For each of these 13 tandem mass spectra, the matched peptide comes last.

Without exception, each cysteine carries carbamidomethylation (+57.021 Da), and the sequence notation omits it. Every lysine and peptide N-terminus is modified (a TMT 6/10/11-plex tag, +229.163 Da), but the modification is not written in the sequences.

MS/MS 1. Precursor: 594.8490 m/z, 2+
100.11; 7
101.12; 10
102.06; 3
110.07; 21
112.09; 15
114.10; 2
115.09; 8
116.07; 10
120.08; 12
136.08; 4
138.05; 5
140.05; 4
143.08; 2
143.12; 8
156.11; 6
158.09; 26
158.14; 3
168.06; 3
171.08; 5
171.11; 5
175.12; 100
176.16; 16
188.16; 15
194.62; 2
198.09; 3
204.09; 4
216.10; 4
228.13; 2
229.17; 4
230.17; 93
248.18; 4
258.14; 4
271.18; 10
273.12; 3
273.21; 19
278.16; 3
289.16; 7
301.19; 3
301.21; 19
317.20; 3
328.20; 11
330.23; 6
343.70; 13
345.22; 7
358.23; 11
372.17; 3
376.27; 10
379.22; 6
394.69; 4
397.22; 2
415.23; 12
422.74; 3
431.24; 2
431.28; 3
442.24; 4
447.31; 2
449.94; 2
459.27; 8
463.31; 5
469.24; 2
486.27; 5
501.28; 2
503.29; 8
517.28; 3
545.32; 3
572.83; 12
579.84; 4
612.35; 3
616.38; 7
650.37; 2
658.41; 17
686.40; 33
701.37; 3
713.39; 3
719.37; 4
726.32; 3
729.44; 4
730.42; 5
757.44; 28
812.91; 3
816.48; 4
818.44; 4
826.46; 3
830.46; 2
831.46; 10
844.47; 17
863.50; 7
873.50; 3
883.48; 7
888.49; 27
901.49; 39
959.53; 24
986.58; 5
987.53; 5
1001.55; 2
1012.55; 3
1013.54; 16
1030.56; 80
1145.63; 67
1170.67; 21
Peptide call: AGTNIASGLR (confidence 0.99)
Peaks accounted for: 175.12 = y1; 230.17 = intact tag; 901.49 = b8; 686.40 = b5; 757.44 = b6; 888.49 = y9; 158.09 = y1-NH3; 273.21 = a1; 301.21 = b1; 658.41 = a5; 844.47 = b7; 112.09 = imm. R-NH3; 415.23 = y4-NH3; 358.23 = b2; 328.20 = y3-NH3; 271.18 = y2-NH3; 831.46 = y8; 459.27 = b3; 503.29 = y5; 616.38 = y6; 883.48 = b8-H2O; 345.22 = y3; 330.23 = a2; 730.42 = y7; 486.27 = y5-NH3; 729.44 = a6; 216.10 = int ASG; 816.48 = a7; 258.14 = int SGL; 198.09 = int ASG-H2O; 431.28 = a3; 713.39 = y7-NH3; 873.50 = a8; 273.12 = int GTN; 826.46 = b7-H2O

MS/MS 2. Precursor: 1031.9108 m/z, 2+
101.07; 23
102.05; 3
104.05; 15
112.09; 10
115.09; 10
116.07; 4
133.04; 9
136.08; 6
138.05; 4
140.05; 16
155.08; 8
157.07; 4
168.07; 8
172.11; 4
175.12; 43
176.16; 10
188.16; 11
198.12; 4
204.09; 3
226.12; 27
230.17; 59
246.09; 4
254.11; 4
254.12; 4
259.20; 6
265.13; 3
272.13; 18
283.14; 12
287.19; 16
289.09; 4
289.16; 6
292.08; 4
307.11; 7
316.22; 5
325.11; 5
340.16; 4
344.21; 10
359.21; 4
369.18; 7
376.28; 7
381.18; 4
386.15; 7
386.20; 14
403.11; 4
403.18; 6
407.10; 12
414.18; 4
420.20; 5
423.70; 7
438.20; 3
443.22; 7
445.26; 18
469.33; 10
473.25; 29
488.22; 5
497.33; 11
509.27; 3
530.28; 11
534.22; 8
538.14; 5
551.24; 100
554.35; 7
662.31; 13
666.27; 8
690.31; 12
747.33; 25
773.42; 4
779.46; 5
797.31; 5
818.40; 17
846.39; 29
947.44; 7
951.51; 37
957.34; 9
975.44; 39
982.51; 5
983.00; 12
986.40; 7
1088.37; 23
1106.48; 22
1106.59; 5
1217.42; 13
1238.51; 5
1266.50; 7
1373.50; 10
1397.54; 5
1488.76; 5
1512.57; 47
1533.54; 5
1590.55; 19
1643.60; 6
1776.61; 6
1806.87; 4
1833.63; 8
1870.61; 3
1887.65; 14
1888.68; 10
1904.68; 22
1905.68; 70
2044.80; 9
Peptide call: GGEGCGVEMCMDMMNR (confidence 0.99)
Peaks accounted for: 551.24 = y4; 230.17 = intact tag; 1512.57 = b12; 175.12 = y1; 975.44 = b8; 846.39 = b7; 473.25 = b3; 747.33 = b6; 1088.37 = y8; 1106.48 = b9; 1590.55 = y13; 445.26 = a3; 272.13 = y2-NH3; 818.40 = a7; 287.19 = b1; 104.05 = imm. M; 1217.42 = y9; 662.31 = a5; 690.31 = b5; 407.10 = int CMD; 530.28 = b4; 1373.50 = y11; 1888.68 = b15; 344.21 = b2; 112.09 = imm. R-NH3; 133.04 = imm. C(cam); 957.34 = y7; 666.27 = y5; 534.22 = y4-NH3; 947.44 = a8; 1266.50 = b10; 1776.61 = y15; 1643.60 = b13; 403.18 = y3-NH3; 259.20 = a1; 289.16 = y2; 538.14 = int MCMD; 420.20 = y3; 1238.51 = a10; 1397.54 = b11; 1533.54 = y12; 797.31 = y6; 316.22 = a2; 246.09 = int MN; 292.08 = int MC; 102.05 = imm. E

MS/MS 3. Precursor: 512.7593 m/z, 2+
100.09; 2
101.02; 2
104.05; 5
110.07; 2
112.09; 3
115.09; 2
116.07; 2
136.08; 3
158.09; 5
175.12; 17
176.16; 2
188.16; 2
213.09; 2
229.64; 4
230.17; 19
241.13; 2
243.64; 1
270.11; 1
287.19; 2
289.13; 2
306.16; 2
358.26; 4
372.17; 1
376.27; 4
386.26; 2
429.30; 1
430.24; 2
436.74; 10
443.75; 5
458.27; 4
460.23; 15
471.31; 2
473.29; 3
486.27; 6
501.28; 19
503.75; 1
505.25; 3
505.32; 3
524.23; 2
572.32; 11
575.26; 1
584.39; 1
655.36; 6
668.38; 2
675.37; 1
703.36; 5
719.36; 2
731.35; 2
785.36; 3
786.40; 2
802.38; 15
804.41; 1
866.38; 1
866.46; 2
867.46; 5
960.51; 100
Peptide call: GVDAM[Oxidation]MR (confidence 0.98)
Peaks accounted for: 501.28 = b3; 230.17 = intact tag; 175.12 = y1; 460.23 = y4-CH4SO; 572.32 = b4; 655.36 = b5-CH4SO; 158.09 = y1-NH3; 104.05 = imm. M; 358.26 = a2; 112.09 = imm. R-NH3; 473.29 = a3; 289.13 = y2-NH3; 786.40 = b6-CH4SO; 287.19 = b1; 524.23 = y4; 386.26 = b2; 306.16 = y2; 719.36 = b5; 503.75 = prec-H2O 2+; 575.26 = y5-CH4SO

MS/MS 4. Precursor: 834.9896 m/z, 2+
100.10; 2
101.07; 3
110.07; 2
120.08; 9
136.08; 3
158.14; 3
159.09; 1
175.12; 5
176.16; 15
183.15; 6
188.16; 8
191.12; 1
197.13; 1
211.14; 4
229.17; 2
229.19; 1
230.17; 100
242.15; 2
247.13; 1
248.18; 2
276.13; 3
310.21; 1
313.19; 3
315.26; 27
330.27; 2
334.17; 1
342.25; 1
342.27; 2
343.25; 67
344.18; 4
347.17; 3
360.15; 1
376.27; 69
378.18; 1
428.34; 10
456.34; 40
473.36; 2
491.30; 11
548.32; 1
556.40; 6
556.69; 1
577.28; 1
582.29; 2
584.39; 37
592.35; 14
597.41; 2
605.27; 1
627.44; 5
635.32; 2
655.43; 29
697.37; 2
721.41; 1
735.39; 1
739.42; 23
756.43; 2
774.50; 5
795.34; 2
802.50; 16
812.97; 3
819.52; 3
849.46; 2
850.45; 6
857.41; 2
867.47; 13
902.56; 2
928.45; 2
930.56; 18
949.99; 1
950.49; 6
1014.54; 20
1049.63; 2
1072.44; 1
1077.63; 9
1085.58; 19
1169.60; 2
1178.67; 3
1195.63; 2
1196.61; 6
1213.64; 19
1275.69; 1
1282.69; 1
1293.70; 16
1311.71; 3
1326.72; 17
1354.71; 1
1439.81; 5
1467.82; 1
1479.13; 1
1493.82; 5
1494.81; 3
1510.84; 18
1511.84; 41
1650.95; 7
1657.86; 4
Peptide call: LIQAFQFTDK (confidence 0.99)
Peaks accounted for: 230.17 = intact tag; 376.27 = y1; 343.25 = b1; 456.34 = b2; 584.39 = b3; 655.43 = b4; 315.26 = a1; 739.42 = y4; 1014.54 = y6; 1213.64 = y8; 1085.58 = y7; 930.56 = b6; 1326.72 = y9; 802.50 = b5; 1293.70 = b9; 592.35 = y3; 867.47 = y5; 491.30 = y2; 428.34 = a2; 120.08 = imm. F; 1077.63 = b7; 850.45 = y5-NH3; 1196.61 = y8-NH3; 556.40 = a3; 774.50 = a5; 627.44 = a4; 101.07 = imm. Q; 347.17 = int QAF; 313.19 = int IQA; 1178.67 = b8; 276.13 = int FQ; 1195.63 = y8-H2O; 902.56 = a6; 1049.63 = a7; 242.15 = int IQ; 849.46 = y5-H2O; 721.41 = y4-H2O; 1275.69 = b9-H2O

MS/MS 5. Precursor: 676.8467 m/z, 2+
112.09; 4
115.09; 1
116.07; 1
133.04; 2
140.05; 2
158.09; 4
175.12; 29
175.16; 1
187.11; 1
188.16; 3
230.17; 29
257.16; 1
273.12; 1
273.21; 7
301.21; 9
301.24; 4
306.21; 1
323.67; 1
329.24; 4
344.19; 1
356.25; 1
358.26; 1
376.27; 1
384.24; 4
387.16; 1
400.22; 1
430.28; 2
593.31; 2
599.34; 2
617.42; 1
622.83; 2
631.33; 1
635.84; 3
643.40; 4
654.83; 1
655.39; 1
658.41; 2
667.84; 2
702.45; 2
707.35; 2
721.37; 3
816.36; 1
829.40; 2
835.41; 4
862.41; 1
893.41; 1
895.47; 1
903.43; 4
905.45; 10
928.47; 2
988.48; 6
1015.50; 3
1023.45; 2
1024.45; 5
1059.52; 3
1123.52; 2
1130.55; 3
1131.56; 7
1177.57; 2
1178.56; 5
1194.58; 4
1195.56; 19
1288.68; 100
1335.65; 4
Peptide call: AM[Oxidation]PTSCVSVR (confidence 0.99)
Peaks accounted for: 175.12 = y1; 230.17 = intact tag; 905.45 = y8; 301.21 = b1; 273.21 = a1; 988.48 = y9-CH4SO; 1178.56 = b9; 158.09 = y1-NH3; 384.24 = b2-CH4SO; 112.09 = imm. R-NH3; 1015.50 = b8-CH4SO; 707.35 = y6; 829.40 = b6-CH4SO; 133.04 = imm. C(cam); 928.47 = b7-CH4SO; 667.84 = prec-H2O 2+; 257.16 = y2-NH3; 344.19 = y3-NH3; 893.41 = b6

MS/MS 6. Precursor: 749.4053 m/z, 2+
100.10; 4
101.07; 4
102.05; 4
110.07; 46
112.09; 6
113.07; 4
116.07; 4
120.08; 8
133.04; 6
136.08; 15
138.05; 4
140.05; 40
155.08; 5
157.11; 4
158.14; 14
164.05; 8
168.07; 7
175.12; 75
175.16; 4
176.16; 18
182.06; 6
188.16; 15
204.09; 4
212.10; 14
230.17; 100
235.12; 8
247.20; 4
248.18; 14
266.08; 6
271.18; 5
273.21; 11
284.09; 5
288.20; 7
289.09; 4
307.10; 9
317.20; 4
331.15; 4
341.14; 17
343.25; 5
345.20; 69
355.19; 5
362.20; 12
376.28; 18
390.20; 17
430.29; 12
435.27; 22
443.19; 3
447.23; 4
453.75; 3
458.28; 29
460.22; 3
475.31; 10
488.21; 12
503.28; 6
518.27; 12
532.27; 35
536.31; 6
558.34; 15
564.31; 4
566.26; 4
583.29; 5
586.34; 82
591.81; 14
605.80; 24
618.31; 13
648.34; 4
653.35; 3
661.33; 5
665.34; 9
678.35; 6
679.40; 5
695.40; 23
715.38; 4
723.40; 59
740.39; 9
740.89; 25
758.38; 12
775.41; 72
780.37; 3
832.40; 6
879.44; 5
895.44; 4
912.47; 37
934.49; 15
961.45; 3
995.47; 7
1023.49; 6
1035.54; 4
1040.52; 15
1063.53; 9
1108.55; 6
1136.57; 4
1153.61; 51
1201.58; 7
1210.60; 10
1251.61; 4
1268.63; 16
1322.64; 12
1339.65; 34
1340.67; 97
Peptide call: DLQHPNEFIR (confidence 0.99)
Peaks accounted for: 230.17 = intact tag; 586.34 = b3; 175.12 = y1; 775.41 = y6; 345.20 = b1; 723.40 = b4; 1153.61 = y9; 110.07 = imm. H; 912.47 = y7; 532.27 = b7 2+; 458.28 = b2; 740.89 = prec-NH3 2+; 605.80 = b8 2+; 695.40 = a4; 435.27 = y3; 390.20 = int EFI; 341.14 = int PNE; 934.49 = b6; 1040.52 = y8; 558.34 = a3; 212.10 = int PN; 488.21 = int PNEF; 758.38 = y6-NH3; 430.29 = a2; 1210.60 = b8; 1063.53 = b7; 740.39 = prec-H2O 2+; 235.12 = int HP; 120.08 = imm. F; 288.20 = y2; 112.09 = imm. R-NH3; 678.35 = y5; 1023.49 = y8-NH3; 661.33 = y5-NH3; 271.18 = y2-NH3; 101.07 = imm. Q; 895.44 = y7-NH3; 1035.54 = a7; 157.11 = y1-H2O; 564.31 = y4; 102.05 = imm. E; 317.20 = a1; 653.35 = b9-H2O 2+

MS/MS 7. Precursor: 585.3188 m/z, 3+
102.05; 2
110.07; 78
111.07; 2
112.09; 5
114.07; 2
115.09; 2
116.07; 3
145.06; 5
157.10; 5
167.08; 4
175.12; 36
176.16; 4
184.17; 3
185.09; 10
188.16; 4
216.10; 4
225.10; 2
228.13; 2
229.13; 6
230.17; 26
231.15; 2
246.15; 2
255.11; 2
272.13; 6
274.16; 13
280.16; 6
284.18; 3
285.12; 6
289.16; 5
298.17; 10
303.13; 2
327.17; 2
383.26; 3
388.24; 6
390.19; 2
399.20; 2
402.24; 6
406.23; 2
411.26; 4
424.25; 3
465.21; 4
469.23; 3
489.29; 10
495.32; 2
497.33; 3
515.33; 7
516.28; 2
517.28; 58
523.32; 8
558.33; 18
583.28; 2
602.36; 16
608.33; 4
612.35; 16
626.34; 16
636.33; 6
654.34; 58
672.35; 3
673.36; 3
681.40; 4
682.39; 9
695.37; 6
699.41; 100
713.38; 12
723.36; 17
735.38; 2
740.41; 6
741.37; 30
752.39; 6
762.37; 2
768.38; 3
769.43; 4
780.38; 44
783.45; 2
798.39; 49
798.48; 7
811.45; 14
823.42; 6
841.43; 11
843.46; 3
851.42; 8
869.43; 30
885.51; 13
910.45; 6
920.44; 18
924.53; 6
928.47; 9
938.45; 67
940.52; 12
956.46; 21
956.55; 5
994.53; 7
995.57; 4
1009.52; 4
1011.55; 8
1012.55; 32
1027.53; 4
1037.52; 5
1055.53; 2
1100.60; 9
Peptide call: GTEHSGASVPSILNR (confidence 0.99)
Peaks accounted for: 699.41 = y6; 110.07 = imm. H; 938.45 = b8-H2O; 517.28 = b3; 654.34 = b4; 798.39 = b6; 780.38 = b6-H2O; 175.12 = y1; 741.37 = b5; 869.43 = b7; 230.17 = intact tag; 956.46 = b8; 723.36 = b5-H2O; 602.36 = y5; 626.34 = a4; 885.51 = y8; 713.38 = a5; 841.43 = a7; 185.09 = int PS; 298.17 = int PSI; 489.29 = a3; 682.39 = y6-NH3; 928.47 = a8; 1100.60 = y11; 851.42 = b7-H2O; 515.33 = y4; 798.48 = y7; 280.16 = int PSI-H2O; 272.13 = y2-NH3; 402.24 = y3; 388.24 = b2; 636.33 = b4-H2O; 1037.52 = b9-H2O; 112.09 = imm. R-NH3; 157.10 = int PS-CO; 289.16 = y2; 145.06 = int SG; 956.55 = y9; 216.10 = int SGA; 681.40 = y6-H2O; 167.08 = int PS-H2O; 1027.53 = a9; 411.26 = int PSIL; 1055.53 = b9; 111.07 = imm. H 13C; 225.10 = int HS; 102.05 = imm. E; 303.13 = int SGAS; 228.13 = int LN

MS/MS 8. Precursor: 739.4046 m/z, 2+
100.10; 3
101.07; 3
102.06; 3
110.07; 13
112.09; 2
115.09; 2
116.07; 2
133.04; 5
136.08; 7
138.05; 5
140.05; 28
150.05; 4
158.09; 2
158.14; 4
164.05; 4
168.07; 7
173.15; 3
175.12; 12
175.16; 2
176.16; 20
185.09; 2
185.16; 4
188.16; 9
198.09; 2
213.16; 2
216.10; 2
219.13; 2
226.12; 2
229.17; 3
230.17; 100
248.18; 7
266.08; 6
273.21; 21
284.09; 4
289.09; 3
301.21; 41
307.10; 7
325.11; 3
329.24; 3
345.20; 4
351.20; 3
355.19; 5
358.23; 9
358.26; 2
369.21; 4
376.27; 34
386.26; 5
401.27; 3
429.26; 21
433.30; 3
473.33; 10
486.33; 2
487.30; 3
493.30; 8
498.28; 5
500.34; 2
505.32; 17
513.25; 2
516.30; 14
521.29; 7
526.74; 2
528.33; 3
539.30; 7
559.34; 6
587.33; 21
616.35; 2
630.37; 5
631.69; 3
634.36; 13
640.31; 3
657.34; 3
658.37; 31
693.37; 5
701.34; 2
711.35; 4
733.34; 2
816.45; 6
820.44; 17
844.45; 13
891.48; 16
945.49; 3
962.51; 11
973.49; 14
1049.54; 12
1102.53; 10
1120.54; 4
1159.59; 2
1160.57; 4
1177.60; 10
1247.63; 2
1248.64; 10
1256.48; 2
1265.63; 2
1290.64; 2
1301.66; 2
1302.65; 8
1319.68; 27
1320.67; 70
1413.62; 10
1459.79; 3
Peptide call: AQSAAWEEK (confidence 0.99)
Peaks accounted for: 230.17 = intact tag; 301.21 = b1; 376.27 = y1; 658.37 = b5; 587.33 = b4; 273.21 = a1; 429.26 = b2; 505.32 = y2; 820.44 = y4; 891.48 = y5; 516.30 = b3; 973.49 = b7; 844.45 = b6; 634.36 = y3; 1049.54 = y7; 962.51 = y6; 1102.53 = b8; 1177.60 = y8; 559.34 = a4; 816.45 = a6; 630.37 = a5; 1160.57 = y8-NH3; 101.07 = imm. Q; 401.27 = a2; 945.49 = y6-NH3; 102.06 = imm. E; 487.30 = y2-H2O; 616.35 = y3-H2O; 1159.59 = y8-H2O; 358.26 = y1-H2O

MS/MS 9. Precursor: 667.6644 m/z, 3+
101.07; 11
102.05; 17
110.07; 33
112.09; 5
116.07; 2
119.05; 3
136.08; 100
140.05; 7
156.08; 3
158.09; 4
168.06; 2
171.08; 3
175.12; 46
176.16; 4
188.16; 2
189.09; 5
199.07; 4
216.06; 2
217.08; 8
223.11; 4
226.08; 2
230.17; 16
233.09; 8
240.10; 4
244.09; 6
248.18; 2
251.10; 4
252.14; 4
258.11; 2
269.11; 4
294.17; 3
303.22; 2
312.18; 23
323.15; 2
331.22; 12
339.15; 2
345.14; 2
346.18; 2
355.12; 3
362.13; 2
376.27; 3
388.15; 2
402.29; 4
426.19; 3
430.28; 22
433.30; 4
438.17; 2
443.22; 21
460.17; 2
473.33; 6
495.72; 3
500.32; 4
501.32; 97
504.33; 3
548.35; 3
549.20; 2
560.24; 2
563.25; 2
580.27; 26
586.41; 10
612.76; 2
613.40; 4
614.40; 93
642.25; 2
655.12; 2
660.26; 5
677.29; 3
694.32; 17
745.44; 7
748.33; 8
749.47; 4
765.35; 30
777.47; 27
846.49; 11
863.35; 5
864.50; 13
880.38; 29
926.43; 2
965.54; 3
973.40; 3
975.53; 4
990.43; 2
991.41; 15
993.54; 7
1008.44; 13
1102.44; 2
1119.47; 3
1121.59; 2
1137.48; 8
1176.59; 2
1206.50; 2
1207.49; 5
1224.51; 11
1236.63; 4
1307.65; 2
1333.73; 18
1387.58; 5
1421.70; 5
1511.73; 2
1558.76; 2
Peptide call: TVAIYSEQDANHMHR (confidence 0.99)
Peaks accounted for: 136.08 = imm. Y; 501.32 = b3; 614.40 = b4; 175.12 = y1; 110.07 = imm. H; 765.35 = y6; 880.38 = y7; 777.47 = b5; 580.27 = y4; 312.18 = y2; 430.28 = b2; 443.22 = y3; 102.05 = imm. E; 694.32 = y5; 230.17 = intact tag; 991.41 = y8-NH3; 1008.44 = y8; 864.50 = b6; 331.22 = b1; 846.49 = b6-H2O; 1224.51 = y10; 101.07 = imm. Q; 586.41 = a4; 1137.48 = y9; 233.09 = int YS-H2O; 217.08 = int SE; 748.33 = y6-NH3; 993.54 = b7; 244.09 = int QD; 473.33 = a3; 1421.70 = b11; 189.09 = int SE-CO; 1387.58 = y11; 112.09 = imm. R-NH3; 1207.49 = y10-NH3; 863.35 = y7-NH3; 240.10 = int EQ-H2O; 1236.63 = b9; 269.11 = int HM; 402.29 = a2; 158.09 = y1-NH3; 749.47 = a5; 223.11 = int YS-CO; 199.07 = int SE-H2O; 975.53 = b7-H2O; 251.10 = int YS; 294.17 = y2-H2O; 426.19 = y3-NH3; 495.72 = y8-H2O 2+; 1119.47 = y9-H2O; 677.29 = y5-NH3; 965.54 = a7; 1558.76 = b12; 323.15 = int ANH; 563.25 = y4-NH3; 460.17 = int SEQD; 303.22 = a1; 990.43 = y8-H2O; 258.11 = int EQ; 1206.50 = y10-H2O; 345.14 = int SEQ; 612.76 = y10 2+; 438.17 = int DANH; 339.15 = y5-NH3 2+; 1121.59 = b8; 560.24 = y9-H2O 2+

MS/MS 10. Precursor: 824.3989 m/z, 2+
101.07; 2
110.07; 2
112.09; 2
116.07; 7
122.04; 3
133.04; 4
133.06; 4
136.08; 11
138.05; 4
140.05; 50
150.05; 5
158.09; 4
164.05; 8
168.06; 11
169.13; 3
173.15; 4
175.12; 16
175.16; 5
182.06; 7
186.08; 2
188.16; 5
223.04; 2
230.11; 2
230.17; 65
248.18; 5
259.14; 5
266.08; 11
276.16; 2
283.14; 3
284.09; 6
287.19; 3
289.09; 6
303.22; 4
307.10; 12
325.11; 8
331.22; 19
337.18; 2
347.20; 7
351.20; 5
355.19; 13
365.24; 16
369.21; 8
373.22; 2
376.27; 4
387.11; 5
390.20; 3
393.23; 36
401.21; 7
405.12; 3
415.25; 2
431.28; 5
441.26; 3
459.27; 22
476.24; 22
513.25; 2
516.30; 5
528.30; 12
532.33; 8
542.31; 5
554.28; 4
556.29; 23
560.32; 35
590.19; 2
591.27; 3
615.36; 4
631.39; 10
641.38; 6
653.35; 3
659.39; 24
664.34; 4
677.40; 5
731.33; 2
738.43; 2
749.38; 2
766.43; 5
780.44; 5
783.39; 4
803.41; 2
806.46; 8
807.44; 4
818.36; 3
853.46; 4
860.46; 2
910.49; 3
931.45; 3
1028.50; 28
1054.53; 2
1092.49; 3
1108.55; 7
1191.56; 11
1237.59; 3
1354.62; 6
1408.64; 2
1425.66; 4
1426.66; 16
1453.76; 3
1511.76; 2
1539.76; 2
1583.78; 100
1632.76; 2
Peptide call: YYPLSGM[Oxidation]DEATR (confidence 0.99)
Peaks accounted for: 230.17 = intact tag; 393.23 = b1; 1028.50 = y10-CH4SO; 556.29 = b2; 476.24 = y4; 365.24 = a1; 175.12 = y1; 528.30 = a2; 136.08 = imm. Y; 1191.56 = y11-CH4SO; 347.20 = y3; 1108.55 = b8-CH4SO; 1354.62 = b10-H2O; 766.43 = b4; 259.14 = y2-NH3; 158.09 = y1-NH3; 853.46 = b5; 1092.49 = y10; 910.49 = b6; 818.36 = y8-CH4SO; 1237.59 = b9-CH4SO; 653.35 = b3; 931.45 = y9-CH4SO; 591.27 = y5; 731.33 = y7-CH4SO; 112.09 = imm. R-NH3; 738.43 = a4; 276.16 = y2

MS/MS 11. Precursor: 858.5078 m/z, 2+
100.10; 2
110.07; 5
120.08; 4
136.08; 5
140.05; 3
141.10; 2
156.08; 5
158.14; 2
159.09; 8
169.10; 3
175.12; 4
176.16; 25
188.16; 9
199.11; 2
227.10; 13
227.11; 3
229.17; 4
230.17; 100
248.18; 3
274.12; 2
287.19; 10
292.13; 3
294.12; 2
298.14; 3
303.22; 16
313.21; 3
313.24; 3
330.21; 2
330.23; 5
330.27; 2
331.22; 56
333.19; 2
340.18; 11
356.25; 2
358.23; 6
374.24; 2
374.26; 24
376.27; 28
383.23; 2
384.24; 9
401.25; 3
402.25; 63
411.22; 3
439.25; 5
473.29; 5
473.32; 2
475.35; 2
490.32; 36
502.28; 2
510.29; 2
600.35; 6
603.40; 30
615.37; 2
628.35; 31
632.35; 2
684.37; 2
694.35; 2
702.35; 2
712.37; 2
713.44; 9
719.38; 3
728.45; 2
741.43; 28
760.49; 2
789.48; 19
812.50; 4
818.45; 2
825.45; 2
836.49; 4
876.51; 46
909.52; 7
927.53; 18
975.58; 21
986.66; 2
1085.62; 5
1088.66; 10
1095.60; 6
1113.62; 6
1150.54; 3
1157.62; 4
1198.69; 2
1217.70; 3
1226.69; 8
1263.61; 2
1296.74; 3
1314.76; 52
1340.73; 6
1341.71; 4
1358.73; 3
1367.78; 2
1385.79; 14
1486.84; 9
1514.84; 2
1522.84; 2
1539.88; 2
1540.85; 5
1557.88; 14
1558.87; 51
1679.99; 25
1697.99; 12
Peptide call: TAPEIVSWLNK (confidence 0.99)
Peaks accounted for: 230.17 = intact tag; 402.25 = b2; 331.22 = b1; 1314.76 = y9; 876.51 = y5; 490.32 = y2; 628.35 = b4; 603.40 = y3; 741.43 = b5; 376.27 = y1; 374.26 = a2; 975.58 = y6; 789.48 = y4; 927.53 = b7; 303.22 = a1; 1385.79 = y10; 227.10 = int PE; 340.18 = int PEI; 1088.66 = y7; 713.44 = a5; 384.24 = b2-H2O; 1226.69 = b9; 159.09 = imm. W; 909.52 = b7-H2O; 1095.60 = b8-H2O; 600.35 = y8-H2O 2+; 1113.62 = b8; 1340.73 = b10; 439.25 = int PEIV; 473.29 = y2-NH3; 1085.62 = a8; 298.14 = int APE; 1217.70 = y8; 411.22 = int APEI; 1296.74 = y9-H2O; 169.10 = int AP; 712.37 = int PEIVSW; 199.11 = int PE-CO; 274.12 = int SW; 141.10 = int AP-CO; 1198.69 = a9; 1367.78 = y10-H2O

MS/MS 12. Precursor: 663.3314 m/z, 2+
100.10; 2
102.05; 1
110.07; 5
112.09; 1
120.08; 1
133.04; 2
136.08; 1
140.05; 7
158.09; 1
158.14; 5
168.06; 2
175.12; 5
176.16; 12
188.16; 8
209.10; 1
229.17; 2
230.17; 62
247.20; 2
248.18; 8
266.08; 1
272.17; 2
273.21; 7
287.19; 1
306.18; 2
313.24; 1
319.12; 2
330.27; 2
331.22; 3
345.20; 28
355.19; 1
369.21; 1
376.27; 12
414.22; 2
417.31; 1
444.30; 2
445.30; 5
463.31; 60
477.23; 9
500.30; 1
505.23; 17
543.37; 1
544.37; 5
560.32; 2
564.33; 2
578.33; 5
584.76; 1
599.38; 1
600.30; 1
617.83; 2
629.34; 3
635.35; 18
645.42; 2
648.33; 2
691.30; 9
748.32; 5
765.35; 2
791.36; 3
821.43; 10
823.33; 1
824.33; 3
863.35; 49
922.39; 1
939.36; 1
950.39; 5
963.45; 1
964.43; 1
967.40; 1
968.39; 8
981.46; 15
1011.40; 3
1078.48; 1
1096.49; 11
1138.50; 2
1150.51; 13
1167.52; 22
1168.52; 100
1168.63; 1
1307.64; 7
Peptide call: DCWGDSK (confidence 0.99)
Peaks accounted for: 230.17 = intact tag; 463.31 = y2; 863.35 = b5; 345.20 = b1; 635.35 = y4; 505.23 = b2; 981.46 = y6; 376.27 = y1; 821.43 = y5; 691.30 = b3; 477.23 = a2; 748.32 = b4; 578.33 = y3; 950.39 = b6; 133.04 = imm. C(cam); 560.32 = y3-H2O; 964.43 = y6-NH3; 922.39 = a6; 963.45 = y6-H2O

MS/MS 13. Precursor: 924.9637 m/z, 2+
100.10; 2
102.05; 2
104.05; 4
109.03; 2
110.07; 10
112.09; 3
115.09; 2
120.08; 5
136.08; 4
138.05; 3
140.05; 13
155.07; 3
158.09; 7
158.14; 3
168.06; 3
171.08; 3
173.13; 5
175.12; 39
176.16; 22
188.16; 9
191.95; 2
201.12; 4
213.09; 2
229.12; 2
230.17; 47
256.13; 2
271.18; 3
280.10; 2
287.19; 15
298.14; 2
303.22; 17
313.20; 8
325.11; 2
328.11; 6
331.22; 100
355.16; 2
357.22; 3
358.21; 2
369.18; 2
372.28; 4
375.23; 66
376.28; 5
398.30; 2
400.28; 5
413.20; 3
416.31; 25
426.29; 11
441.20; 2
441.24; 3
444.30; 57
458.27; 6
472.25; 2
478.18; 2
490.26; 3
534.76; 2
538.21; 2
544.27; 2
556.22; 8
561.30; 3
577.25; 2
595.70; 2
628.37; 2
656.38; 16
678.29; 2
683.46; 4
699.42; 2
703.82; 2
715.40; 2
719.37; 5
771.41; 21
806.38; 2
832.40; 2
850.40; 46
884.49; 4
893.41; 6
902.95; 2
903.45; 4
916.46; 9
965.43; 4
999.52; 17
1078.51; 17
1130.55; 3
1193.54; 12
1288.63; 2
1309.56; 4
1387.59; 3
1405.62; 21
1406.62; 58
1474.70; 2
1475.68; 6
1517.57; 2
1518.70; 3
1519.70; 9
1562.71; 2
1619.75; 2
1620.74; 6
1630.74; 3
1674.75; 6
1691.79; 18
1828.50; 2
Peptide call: TIPDDIDMGTADSLR (confidence 0.99)
Peaks accounted for: 331.22 = b1; 375.23 = y3; 444.30 = b2; 230.17 = intact tag; 850.40 = y8; 175.12 = y1; 416.31 = a2; 1405.62 = y13; 771.41 = b5; 1078.51 = y10; 303.22 = a1; 999.52 = b7; 656.38 = b4; 1193.54 = y11; 426.29 = b2-H2O; 556.22 = int PDDID; 158.09 = y1-NH3; 328.11 = int PDD; 173.13 = int SL-CO; 719.37 = y7; 965.43 = y9; 104.05 = imm. M; 884.49 = b6; 201.12 = int SL; 112.09 = imm. R-NH3; 271.18 = y2-NH3; 490.26 = y4; 561.30 = y5; 357.22 = y3-H2O; 1518.70 = y14; 1130.55 = b8; 441.20 = int IPDD; 1474.70 = b12; 1288.63 = b10; 832.40 = y8-H2O; 472.25 = y4-H2O; 213.09 = int PD; 544.27 = y5-NH3; 229.12 = int DI; 358.21 = y3-NH3

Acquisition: Derived from Nematostella vectensis. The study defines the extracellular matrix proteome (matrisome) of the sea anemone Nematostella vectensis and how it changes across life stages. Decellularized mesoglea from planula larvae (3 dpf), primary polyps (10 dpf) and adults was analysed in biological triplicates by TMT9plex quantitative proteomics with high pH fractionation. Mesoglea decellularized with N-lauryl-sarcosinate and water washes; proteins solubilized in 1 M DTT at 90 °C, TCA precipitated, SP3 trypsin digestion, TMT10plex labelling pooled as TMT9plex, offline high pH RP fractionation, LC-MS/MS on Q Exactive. Digestion protease: trypsin. Recorded on Q Exactive.